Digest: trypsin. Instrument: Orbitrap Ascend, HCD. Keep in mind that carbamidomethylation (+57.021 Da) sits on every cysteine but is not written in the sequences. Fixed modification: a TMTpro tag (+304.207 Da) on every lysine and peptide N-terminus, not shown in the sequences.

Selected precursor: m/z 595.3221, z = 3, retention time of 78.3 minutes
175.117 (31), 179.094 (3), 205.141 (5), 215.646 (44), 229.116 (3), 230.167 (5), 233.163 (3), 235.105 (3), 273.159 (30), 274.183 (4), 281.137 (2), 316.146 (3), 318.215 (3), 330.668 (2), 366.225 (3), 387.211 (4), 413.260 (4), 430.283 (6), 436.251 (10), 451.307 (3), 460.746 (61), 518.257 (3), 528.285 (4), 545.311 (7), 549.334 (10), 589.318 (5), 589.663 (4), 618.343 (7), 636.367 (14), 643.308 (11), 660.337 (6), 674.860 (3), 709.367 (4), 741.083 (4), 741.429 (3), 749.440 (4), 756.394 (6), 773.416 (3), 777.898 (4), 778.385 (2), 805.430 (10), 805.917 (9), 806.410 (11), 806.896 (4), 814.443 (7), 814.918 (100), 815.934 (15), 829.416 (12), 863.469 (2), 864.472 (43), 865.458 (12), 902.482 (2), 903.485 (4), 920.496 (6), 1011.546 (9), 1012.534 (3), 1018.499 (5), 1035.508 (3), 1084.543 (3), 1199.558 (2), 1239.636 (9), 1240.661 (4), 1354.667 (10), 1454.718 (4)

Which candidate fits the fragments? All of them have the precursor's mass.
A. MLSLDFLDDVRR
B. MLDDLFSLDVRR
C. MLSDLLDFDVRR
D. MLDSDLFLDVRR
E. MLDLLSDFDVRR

A, sequence MLSLDFLDDVRR.

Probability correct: 0.99
Fragment assignments: 175.117 y1; 215.646 y3^2; 229.116 int. LD; 273.159 y4^2; 316.146 int. SLD; 330.668 y5^2; 387.211 y6^2; 413.260 y3-NH3; 430.283 y3; 436.251 b1; 460.746 y7^2; 518.257 y8^2; 528.285 y4-NH3; 545.311 y4; 549.334 b2; 589.318 prec-H2O^3; 618.343 b3-H2O; 636.367 b3; 643.308 y5-NH3; 660.337 y5; 674.860 y11^2; 749.440 b4; 756.394 y6-NH3; 773.416 y6; 805.430 b11^2; 864.472 b5; 902.482 y7-H2O; 920.496 y7; 1011.546 b6; 1018.499 y8-NH3; 1035.508 y8; 1239.636 b8; 1354.667 b9